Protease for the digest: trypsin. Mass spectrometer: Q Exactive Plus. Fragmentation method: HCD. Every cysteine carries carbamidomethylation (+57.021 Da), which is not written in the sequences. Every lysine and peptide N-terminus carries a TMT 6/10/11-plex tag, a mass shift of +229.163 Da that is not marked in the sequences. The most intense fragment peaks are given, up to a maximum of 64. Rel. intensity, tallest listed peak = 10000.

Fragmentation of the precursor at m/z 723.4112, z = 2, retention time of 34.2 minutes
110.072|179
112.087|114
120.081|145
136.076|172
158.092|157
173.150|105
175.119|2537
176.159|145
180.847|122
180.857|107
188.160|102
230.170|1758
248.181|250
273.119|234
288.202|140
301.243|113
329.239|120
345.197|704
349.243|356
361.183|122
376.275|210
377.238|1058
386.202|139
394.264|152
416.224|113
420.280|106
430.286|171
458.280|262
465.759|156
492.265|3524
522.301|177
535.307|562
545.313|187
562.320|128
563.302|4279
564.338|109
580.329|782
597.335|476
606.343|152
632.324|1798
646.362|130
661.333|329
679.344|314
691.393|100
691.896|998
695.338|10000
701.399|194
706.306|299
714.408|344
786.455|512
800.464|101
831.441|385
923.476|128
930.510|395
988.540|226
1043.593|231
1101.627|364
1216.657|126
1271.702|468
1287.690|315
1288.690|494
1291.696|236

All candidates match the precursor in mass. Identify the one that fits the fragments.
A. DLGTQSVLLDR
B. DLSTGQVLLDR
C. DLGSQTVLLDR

Option B. Count the b and y ions that match: 9 for A, 12 for B and 9 for C.

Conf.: 99%
Assigned peaks: 175.119 [y1]; 230.170 [tag ion]; 345.197 [b1]; 1271.702 [b10]; 930.510 [b7]; 831.441 [b6]; 1101.627 [y10]; 714.408 [prec-H2O++]; 458.280 [b2]; 273.119 [y2-NH3]; 1043.593 [b8]; 988.540 [y9]; 545.313 [b3]; 430.286 [a2]; 158.092 [y1-NH3]; 386.202 [y3-NH3]; 646.362 [b4]; 112.087 [R-NH3 immonium]; 800.464 [y7]